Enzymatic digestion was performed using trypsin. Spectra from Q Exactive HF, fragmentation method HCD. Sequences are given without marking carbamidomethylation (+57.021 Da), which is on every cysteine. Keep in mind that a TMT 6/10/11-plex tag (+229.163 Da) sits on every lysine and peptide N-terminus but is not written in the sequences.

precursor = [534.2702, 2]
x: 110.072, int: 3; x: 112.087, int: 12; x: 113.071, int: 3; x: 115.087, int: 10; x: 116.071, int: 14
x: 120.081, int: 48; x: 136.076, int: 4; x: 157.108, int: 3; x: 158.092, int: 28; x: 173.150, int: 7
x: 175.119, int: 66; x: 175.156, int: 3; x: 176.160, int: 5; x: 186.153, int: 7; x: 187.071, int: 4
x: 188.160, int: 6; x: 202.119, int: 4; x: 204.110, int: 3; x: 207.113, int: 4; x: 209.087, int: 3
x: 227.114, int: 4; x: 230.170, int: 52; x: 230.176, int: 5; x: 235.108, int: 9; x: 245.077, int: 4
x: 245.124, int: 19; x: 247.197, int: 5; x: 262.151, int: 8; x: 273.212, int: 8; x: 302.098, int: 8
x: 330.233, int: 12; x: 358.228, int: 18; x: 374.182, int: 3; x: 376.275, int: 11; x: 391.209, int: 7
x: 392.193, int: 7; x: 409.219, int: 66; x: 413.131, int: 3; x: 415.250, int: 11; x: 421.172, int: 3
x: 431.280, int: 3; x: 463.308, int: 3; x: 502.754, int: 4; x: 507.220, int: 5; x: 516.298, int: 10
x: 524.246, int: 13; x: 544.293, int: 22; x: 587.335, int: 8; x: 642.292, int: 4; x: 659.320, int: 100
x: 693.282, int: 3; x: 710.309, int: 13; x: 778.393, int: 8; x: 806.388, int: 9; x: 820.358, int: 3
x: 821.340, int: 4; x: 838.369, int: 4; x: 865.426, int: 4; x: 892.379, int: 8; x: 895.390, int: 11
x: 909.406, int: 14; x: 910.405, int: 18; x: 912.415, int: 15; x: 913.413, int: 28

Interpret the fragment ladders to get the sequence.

The precursor ion at m/z 534.2702 carries charge 2+, so its neutral mass is 1066.526 Da.

y ladder (C-terminus first), start = water + proton (19.018):
y1 175.119: +156.101 = R
y2 262.151: +87.032 = S
y3 409.219: +147.068 = F
y4 524.246: +115.027 = D
y ion 710.309: +186.063 = a gap consistent with W, or A + D, or E + G
What is left from the last y ion to MH+: 357.22 = Q with the terminal +229.16

b ions, from the N-terminus, starting at a proton (1.007):
b1 358.228: +357.221 = Q with the terminal +229.16
b2 415.250: +57.022 = G
b3 544.293: +129.043 = E
b4 659.320: +115.027 = D
b5 806.388: +147.068 = F
Final b -> MH+ less water: 243.13 = a gap consistent with R + S

matched_peptide = QGEDFSR; calculated_mass = 1066.525 Da.

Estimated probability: 99%
Ion assignments:
mz,ion
175.119,y1
262.151,y2
409.219,y3
524.246,y4
710.309,y6
358.228,b1
415.250,b2
544.293,b3
659.320,b4
806.388,b5
157.108,y1-H2O
158.092,y1-NH3
245.124,y2-NH3
391.209,y3-H2O
392.193,y3-NH3
507.220,y4-NH3
693.282,y6-NH3
642.292,b4-NH3
330.233,a1
516.298,a3
778.393,a5
187.071,internal-GE
207.113,internal-FS-CO
235.108,internal-FS
245.077,internal-ED
302.098,internal-GED
112.087,R-NH3 immonium
120.081,F immonium
230.170,whole tag